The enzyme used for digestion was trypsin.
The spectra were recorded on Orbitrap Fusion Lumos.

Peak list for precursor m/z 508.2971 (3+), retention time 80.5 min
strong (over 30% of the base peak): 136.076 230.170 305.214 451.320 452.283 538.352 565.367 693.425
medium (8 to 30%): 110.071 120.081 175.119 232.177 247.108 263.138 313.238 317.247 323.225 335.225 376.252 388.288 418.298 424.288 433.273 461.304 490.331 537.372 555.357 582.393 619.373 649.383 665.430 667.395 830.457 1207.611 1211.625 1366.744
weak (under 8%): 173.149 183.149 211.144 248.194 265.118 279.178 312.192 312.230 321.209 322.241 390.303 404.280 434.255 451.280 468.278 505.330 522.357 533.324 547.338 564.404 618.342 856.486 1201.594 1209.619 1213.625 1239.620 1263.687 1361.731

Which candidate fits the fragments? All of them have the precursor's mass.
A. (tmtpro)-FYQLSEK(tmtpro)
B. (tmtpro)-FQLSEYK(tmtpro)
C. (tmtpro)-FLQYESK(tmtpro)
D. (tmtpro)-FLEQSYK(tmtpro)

C. Matched b and y fragment ions: 4 for A, 4 for B, 8 for C and 3 for D.

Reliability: 0.99
What each peak is:
m/z 452.283: b1+
m/z 451.320: y1+
m/z 136.076: imm. Y
m/z 565.367: b2+
m/z 305.214: cleaved tag
m/z 538.352: y2+
m/z 693.425: b3+
m/z 120.081: imm. F
m/z 667.395: y3+
m/z 424.288: a1+
m/z 830.457: y4+
m/z 649.383: y3-H2O+
m/z 665.430: a3+
m/z 537.372: a2+
m/z 856.486: b4+